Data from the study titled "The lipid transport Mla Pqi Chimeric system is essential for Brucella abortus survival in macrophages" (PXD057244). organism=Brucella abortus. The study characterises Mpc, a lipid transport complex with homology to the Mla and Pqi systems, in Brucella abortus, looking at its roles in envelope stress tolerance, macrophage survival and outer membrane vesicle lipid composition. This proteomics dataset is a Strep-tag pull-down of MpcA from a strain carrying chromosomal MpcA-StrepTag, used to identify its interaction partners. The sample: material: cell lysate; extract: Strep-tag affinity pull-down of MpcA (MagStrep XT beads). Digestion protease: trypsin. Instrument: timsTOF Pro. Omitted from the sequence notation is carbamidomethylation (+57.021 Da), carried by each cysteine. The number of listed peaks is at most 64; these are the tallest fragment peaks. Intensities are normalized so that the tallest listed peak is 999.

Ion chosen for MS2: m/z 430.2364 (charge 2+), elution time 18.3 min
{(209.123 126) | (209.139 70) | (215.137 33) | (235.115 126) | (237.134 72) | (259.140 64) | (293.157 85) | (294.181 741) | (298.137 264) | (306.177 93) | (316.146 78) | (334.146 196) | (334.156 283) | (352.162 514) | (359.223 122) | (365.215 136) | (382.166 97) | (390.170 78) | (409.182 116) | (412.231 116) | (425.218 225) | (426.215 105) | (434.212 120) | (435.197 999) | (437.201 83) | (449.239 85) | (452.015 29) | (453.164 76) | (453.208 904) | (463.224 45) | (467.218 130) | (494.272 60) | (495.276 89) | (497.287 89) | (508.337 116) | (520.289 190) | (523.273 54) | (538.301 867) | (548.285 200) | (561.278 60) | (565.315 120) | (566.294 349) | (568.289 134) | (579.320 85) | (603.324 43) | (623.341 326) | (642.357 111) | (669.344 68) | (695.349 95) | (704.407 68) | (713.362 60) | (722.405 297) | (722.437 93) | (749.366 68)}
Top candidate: HVDTIFK - confident
Mods: none | Elemental formula: C40H62N10O11 | Mass error: -2.0 ppm | Cleavages seen: 6 of 6 | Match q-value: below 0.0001 | Protein: Adenylosuccinate lyase (purB, Q57DQ7) | Location: 423-429 | Species: Brucella abortus | Residues the ladder does not order: none
Ions assigned: [(209.14, "a2"), (215.14, "internal TI"), (237.13, "b2"), (294.18, "y2"), (352.16, "b3"), (435.20, "b4-H2O"), (453.21, "b4"), (538.30, "a5"), (548.29, "b5-H2O"), (566.29, "b5"), (623.34, "y5"), (695.35, "b6-H2O"), (713.36, "b6"), (722.41, "y6")]